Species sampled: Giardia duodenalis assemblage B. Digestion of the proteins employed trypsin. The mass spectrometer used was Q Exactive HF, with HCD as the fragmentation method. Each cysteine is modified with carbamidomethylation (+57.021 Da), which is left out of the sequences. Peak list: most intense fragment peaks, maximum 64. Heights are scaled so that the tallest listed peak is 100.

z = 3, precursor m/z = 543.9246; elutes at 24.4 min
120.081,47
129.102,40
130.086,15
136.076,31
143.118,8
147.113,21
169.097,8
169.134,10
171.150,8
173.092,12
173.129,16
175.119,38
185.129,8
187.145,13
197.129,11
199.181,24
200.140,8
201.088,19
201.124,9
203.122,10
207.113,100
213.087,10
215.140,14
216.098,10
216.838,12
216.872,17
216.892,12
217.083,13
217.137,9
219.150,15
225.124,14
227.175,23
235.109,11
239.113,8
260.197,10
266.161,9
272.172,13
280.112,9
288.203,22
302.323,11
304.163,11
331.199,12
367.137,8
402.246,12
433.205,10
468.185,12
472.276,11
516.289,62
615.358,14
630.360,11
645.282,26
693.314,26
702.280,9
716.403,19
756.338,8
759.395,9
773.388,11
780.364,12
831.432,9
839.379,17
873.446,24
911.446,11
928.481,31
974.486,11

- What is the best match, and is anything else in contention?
  1) SFNDHTPDTVNNLR (confident, 99%)

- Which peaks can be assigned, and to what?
  Imm-F 120.081 | y1 175.119 | a2 207.113 | b2 235.109 | y2 288.203 | internal NDH 367.137 | y3 402.246 | internal NDHT 468.185 | y4 516.289 | y5 615.358 | b6 702.280 | y6 716.403 | y7 831.432 | y8 928.481

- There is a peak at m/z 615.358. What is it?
  The ion observed at m/z 615.358 is y5. It represents the last 5 residues (VNNLR), charge 1+.

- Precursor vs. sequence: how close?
  The calculated m/z equals 543.9254; accordingly, the error equals -1.4 ppm.

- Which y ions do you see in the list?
  y1, y2, y3, y4, y5, y6, y7 and y8.

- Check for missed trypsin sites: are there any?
  The peptide contains none.